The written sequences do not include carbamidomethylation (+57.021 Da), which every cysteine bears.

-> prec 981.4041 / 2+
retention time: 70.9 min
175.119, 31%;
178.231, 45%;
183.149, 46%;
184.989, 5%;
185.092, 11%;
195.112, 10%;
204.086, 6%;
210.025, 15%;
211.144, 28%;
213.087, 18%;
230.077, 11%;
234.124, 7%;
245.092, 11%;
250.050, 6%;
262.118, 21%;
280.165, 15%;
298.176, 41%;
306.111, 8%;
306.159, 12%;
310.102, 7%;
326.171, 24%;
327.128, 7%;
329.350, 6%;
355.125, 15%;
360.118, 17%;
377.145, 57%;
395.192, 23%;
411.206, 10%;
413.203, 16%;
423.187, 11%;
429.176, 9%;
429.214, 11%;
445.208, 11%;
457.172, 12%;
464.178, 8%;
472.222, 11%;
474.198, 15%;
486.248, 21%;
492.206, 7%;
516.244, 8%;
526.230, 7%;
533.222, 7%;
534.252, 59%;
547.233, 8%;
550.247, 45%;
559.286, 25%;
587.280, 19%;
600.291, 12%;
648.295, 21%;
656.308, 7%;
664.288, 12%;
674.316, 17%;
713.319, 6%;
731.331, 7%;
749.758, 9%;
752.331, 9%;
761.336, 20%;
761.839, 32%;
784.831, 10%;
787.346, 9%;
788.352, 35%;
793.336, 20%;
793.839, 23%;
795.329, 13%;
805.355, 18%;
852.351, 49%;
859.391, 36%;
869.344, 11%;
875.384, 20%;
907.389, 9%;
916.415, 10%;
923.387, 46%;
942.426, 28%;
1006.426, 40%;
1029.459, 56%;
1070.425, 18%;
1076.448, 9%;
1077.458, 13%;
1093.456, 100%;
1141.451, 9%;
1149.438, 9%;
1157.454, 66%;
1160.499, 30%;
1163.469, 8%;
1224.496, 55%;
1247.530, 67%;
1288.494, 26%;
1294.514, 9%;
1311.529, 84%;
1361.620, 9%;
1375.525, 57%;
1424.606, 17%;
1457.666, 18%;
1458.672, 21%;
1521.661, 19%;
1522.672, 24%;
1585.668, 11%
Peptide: FNDPLSMSM[+15.9949]AGMNPM[+15.9949]MR (possible, 50%) / FNDPLSMSM[+15.9949]AGM[+15.9949]NPMMR (unlikely, 35%) / FNDPLSMSM[+15.9949]AGMNPMM[+15.9949]R (unlikely, 10%)
The site of the modification is ambiguous.
Precursor neutral mass: 1960.794 Da
Peak assignments, taking the likeliest candidate: 175.119: y1, 306.159: y2, 550.247: y4, 664.288: y5, 795.329: y6, 852.351: y7, 923.387: y8, 1070.425: y9, 1157.454: y10, 1288.494: y11, 1375.525: y12, 1585.668: y14, 793.336: y14^2+, 262.118: b2, 377.145: b3, 474.198: b4, 587.280: b5, 674.316: b6, 805.355: b7, 486.248: y4-64, 533.222: y4-17, 600.291: y5-64, 731.331: y6-64, 788.352: y7-64, 859.391: y8-64, 1006.426: y9-64, 1093.456: y10-64, 1224.496: y11-64, 1311.529: y12-64, 1424.606: y13-64, 1521.661: y14-64, 761.336: y14-64^2+, 245.092: b2-17, 360.118: b3-17, 457.172: b4-17, 656.308: b6-18, 787.346: b7-18, 234.124: a2, 559.286: a5, 280.165: int PLS-18, 298.176: int PLS, 306.111: int SMS, 326.171: int DPL, 327.128: int NDP, 413.203: int DPLS, 429.214: int PLSM, 516.244: int PLSMS, 761.839: y14-64^2+ isotope, 793.839: y14^2+ isotope, 1522.672: y14-64 isotope

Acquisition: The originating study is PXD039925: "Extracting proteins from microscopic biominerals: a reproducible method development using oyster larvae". Organism of origin: Magallana hongkongensis. Sample conditions: material: larval shell; time: larva. The digesting enzyme was trypsin. Instrument: Orbitrap Fusion Lumos; fragmentation: HCD.